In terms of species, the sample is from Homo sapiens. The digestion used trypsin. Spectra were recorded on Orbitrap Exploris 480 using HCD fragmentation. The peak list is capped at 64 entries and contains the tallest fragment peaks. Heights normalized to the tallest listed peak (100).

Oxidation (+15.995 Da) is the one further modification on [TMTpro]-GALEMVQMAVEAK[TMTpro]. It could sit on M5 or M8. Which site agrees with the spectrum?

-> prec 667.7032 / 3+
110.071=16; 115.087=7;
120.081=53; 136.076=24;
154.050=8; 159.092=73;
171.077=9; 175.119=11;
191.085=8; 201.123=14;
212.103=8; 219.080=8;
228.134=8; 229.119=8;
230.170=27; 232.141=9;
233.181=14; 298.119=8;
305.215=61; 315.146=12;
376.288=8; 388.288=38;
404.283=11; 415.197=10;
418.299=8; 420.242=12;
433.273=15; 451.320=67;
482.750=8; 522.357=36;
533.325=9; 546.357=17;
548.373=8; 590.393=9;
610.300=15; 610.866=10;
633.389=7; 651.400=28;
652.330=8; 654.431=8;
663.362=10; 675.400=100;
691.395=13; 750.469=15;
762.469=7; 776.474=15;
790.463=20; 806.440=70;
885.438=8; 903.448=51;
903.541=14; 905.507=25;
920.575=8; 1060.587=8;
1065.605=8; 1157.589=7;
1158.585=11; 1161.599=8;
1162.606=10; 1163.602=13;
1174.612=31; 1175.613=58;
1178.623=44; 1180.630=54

The site is M8: [TMTpro]-GALEMVQM[Oxidation]AVEAK[TMTpro]. b(5) at 806.440 and b(6) at 905.507 can be explained by M8 but not by M5.

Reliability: 99%
Assigned peaks: whole tag at 305.215, b(2) at 433.273, y(1) at 451.320, y(2) at 522.357, b(3) at 546.357, y(3)-H2O at 633.389, y(3) at 651.400, b(4) at 675.400, y(4) at 750.469, b(5) at 806.440, b(6) at 905.507